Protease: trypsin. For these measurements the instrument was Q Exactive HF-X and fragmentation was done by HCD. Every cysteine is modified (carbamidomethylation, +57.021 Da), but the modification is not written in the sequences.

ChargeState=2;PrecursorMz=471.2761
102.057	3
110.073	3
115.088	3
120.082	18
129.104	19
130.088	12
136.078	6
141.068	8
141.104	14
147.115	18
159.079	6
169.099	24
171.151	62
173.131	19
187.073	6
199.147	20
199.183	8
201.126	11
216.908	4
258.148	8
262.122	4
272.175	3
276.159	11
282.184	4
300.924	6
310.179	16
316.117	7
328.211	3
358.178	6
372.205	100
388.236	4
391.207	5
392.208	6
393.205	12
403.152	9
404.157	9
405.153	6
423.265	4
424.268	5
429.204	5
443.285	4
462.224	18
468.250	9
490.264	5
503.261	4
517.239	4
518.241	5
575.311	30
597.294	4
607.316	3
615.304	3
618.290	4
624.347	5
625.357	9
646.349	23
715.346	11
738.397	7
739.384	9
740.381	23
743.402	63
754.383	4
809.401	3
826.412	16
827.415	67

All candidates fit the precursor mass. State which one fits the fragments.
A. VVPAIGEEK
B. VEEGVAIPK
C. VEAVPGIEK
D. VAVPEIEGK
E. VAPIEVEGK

It's A: VVPAIGEEK.

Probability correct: 99%
What each peak is:
mz,ion
372.21,y7(2+)
743.40,y7
171.15,a2
575.31,y5
169.10,PA internal
646.35,y6
199.15,b2
129.10,y1-H2O
462.22,y4
147.12,y1
141.10,PA-CO internal
130.09,y1-NH3
276.16,y2
468.25,PAIGE internal
258.15,y2-H2O
316.12,GEE internal
187.07,GE internal
159.08,GE-CO internal
429.20,IGEE internal
282.18,PAI internal
597.29,PAIGEE internal
102.06,imm(E)